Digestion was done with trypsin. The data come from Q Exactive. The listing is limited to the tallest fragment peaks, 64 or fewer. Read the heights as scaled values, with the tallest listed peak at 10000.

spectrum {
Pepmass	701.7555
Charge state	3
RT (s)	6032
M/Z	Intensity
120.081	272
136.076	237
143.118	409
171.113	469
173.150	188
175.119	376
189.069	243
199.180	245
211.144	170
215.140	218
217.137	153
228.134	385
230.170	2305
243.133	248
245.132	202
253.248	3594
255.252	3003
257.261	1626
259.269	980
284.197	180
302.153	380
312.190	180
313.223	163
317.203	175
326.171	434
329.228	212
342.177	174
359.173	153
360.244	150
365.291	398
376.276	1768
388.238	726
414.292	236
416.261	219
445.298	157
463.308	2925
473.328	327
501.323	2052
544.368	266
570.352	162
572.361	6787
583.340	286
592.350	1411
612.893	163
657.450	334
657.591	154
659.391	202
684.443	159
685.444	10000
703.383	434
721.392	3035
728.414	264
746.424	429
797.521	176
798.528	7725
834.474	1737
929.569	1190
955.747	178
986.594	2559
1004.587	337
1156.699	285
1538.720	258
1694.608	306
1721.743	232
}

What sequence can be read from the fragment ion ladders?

The uncharged mass of the precursor at m/z 701.7555 (3+) is 2102.245 Da.

y ions read from the C-terminal end; the starting point is water plus a proton (19.018):
y1 376.276: +357.258 = K(+229.16)
y2 463.308: +87.032 = S
y3 592.350: +129.042 = E
y4 721.392: +129.042 = E
y5 834.474: +113.082 = L/I
y7 1004.587: +170.113 = a gap that may be A + V, or G + L/I (this step gives no order)
The whole peptide (MH+) lies 1098.66 above the last y ion, matching a gap, not read here

Beginning at a proton (1.007), read the b ions from the N-terminus:
b1 317.203: +316.196 = S with the terminal +229.16
b2 388.238: +71.035 = A
b3 501.323: +113.085 = L/I
b4 572.361: +71.038 = A
b5 685.444: +113.083 = L/I
b6 798.528: +113.084 = L/I
b7 929.569: +131.041 = M
b8 986.594: +57.025 = G
b10 1156.699: +170.105 = a gap that may be A + V, or G + L/I (this step gives no order)

The complement of y 1004.587 lies 113.08 from b 986.594: L/I
The complement of y 1004.587 lies 57.03 from b 1156.699: G
The complement of y 834.474 lies 113.09 from b 1156.699: L/I

Match = [TMT6plex]-SALAILMGLGLIEESK[TMT6plex], mass (calc.) = 2102.243 Da. The mass differences alone cannot distinguish L from I.

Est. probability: 0.99
Annotation:
143.118: internal GL-CO
171.113: internal GL
189.069: internal MG
215.140: internal IE-CO
217.137: internal LM-CO
228.134: internal GLG
230.170: cleaved tag
243.133: internal IE
245.132: internal LM
284.197: internal LGL
302.153: internal LMG
317.203: b1
359.173: internal MGLG
360.244: a2
376.276: y1
388.238: b2
445.298: y2-H2O
463.308: y2
473.328: a3
501.323: b3
544.368: a4
572.361: b4
592.350: y3
657.450: a5
685.444: b5
703.383: y4-H2O
721.392: y4
798.528: b6
834.474: y5
929.569: b7
986.594: b8
1004.587: y7
1156.699: b10